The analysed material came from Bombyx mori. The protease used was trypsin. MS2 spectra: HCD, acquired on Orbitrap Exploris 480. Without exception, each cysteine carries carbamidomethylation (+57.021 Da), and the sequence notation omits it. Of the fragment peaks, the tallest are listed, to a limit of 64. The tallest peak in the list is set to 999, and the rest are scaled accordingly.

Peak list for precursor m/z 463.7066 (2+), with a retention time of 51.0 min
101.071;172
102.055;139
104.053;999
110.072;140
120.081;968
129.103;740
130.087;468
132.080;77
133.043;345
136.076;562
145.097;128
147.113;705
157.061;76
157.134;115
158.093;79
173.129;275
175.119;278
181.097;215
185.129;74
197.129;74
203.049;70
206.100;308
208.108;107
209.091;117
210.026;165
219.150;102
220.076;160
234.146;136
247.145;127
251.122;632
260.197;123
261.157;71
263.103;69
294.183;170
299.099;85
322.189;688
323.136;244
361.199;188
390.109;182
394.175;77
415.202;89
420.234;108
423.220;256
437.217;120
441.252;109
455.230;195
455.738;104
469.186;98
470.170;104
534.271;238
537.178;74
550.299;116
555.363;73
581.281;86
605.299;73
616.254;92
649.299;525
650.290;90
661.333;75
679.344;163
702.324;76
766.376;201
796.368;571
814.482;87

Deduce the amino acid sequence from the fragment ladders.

Precursor m/z = 463.7066, charge = 2+, neutral mass = 925.399 Da.

y ladder (C-terminus first), start = water + proton (19.018):
y1 175.119: +156.101 = R
y2 322.189: +147.070 = F
y3 437.217: +115.028 = D
y4 550.299: +113.082 = L/I
y5 679.344: +129.045 = E
y6 766.376: +87.032 = S
Step from the final y ion to the whole peptide (MH+): 160.03 = C(+57.02)

CSELDFR, calculated mass 925.396 Da, is the peptide that was matched. The masses do not tell L from I, so that choice is not read from the ladders.

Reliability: firm, 99%
Peak annotations: 175.119 y1, 322.189 y2, 437.217 y3, 550.299 y4, 679.344 y5, 766.376 y6, 158.093 y1-17, 661.333 y5-18, 133.043 a1, 220.076 a2, 102.055 E immonium, 120.081 F immonium